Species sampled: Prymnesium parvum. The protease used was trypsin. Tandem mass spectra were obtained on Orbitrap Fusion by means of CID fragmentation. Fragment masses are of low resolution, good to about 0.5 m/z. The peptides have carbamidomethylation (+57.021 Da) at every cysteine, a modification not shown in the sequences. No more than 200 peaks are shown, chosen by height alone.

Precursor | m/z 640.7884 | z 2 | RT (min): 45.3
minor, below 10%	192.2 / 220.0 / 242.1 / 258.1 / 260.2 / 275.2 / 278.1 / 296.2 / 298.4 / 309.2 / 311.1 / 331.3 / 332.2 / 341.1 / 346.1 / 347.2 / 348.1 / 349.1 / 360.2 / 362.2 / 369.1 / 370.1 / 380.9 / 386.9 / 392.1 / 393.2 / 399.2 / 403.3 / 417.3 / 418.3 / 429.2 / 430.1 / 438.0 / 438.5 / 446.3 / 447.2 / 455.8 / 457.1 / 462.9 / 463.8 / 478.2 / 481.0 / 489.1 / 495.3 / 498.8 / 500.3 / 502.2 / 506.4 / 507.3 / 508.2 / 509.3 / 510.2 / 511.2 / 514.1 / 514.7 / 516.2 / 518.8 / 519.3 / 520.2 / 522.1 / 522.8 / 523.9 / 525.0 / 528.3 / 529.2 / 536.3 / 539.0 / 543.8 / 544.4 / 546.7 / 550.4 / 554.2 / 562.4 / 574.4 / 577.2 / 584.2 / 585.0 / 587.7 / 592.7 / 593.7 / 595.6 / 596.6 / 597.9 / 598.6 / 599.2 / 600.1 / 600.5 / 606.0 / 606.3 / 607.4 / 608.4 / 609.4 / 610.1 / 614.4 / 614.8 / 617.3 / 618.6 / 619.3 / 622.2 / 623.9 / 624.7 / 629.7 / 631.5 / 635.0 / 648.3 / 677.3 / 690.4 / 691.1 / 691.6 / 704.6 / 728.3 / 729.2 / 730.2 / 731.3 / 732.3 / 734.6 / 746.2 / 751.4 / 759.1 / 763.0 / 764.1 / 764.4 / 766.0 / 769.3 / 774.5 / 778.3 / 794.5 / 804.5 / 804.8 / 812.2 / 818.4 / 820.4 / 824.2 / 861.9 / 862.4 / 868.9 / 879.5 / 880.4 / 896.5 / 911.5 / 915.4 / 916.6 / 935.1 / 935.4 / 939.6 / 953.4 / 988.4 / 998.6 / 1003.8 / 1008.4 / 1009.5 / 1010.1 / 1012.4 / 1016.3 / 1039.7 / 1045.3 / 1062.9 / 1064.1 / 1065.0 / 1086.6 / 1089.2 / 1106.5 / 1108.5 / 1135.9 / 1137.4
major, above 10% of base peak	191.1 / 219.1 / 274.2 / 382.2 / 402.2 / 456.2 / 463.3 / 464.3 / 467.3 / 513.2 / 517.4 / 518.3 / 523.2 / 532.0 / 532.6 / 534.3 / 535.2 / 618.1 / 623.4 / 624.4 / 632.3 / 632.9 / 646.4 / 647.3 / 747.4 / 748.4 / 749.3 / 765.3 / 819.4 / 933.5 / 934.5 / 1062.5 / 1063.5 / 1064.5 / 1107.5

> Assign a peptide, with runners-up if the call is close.
AFEDATEDQVR - 0.99

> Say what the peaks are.
274.2: y2, 402.2: y3, 517.4: y4, 646.4: y5, 747.4: y6, 818.4: y7, 933.5: y8, 467.3: y8++, 1062.5: y9, 532.0: y9++, 219.1: b2, 348.1: b3, 463.3: b4, 534.3: b5, 764.4: b7, 516.2: b5-H2O, 617.3: b6-H2O, 191.1: a2, 403.3: y3 iso1

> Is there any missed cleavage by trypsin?
It has none.

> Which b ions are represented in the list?
b2, b3, b4, b5 and b7.